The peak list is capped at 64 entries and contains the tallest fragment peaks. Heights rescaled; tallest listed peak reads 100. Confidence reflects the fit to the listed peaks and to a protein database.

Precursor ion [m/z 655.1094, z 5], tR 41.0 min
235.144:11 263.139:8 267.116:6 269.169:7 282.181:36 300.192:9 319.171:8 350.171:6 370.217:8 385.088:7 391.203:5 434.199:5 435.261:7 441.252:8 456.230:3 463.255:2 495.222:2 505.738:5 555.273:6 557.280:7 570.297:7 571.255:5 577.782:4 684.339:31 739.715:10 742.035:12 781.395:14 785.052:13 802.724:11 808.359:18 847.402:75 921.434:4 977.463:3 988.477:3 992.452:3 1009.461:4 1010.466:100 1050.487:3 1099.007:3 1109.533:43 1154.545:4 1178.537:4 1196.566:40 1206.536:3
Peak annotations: 319.171 is y3, 434.199 is y4, 571.255 is y5, 684.339 is y6, 781.395 is y7, 391.203 is y7++, 1154.545 is y11, 577.782 is y11++, 802.724 is y22+++, 1050.487 is b19-H2O++
Suggested sequence: TPMYGSQTPLQDGSRTPHYGSQTPLHDGSR
Match probability: 0.60
Measured neutral mass: 3270.511 Da

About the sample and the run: The sample was obtained from Mus musculus. Recorded for this sample: material: nuclear extract; extract: GFP-trap immunoprecipitate. Cleaved with trypsin. Acquisition: HCD on Q Exactive HF-X.